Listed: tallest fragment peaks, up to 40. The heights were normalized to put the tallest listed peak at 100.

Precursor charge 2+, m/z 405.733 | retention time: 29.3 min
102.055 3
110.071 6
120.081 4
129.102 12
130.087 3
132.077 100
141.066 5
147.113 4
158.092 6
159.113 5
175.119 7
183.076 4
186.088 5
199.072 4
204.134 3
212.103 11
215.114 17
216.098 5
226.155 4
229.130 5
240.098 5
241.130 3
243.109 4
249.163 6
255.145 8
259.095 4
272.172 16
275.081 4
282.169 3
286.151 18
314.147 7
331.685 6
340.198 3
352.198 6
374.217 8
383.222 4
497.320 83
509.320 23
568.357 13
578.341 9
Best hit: (+57.02)-QGAPKPR
Match confidence: fairly confident, 90%
Mods: carbamidomethylation on the N-terminus
Intensity explained: 43%
Bond coverage: 5 of 6
From protein: Pre-mRNA-splicing factor SYF1 (XAB2, Q9HCS7)
Location: 46-52
Measured neutral mass: 809.451 Da
Fragment ions:
a1	158.092
y1	175.119
b1	186.088
a2	215.114
internal PK	226.155
b2	243.109
y4^2	249.163
y2-17	255.145
y2	272.172
a3	286.151
b3	314.147
y4	497.320
y5	568.357

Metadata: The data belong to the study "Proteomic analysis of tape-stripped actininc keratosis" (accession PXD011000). Taxon: Homo sapiens. Experimental condition: material: skin stratum corneum (tape strip); clinical group: actinic keratosis lesion. Enzyme used for proteolysis: trypsin. The spectra come from Q Exactive, and fragmentation was by HCD.